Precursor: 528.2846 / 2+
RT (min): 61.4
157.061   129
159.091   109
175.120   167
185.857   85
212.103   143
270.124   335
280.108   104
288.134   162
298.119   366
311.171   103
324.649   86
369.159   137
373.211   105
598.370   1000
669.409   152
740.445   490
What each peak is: 175.12 -> y1, 598.37 -> y5, 669.41 -> y6, 740.45 -> y7, 298.12 -> b2-H2O, 369.16 -> b3-H2O, 288.13 -> a2, 212.10 -> int(PN), 311.17 -> int(PNV), 159.09 -> imm. W
Candidate: EWAAPNVLR - confident
Modified residues: none; Elemental formula: C48H74N14O13; Monoisotopic mass: 1054.5560 Da; Mass error: -1.3 ppm; Cleavages seen: 4 of 8; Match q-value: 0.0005; Protein's organism: Homo sapiens; Order not shown by the fragments: E1-W2, P5-L8

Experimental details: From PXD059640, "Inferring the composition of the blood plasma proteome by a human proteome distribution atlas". Derived from Homo sapiens. The proteins had been digested by trypsin. These are HCD spectra acquired on Q Exactive.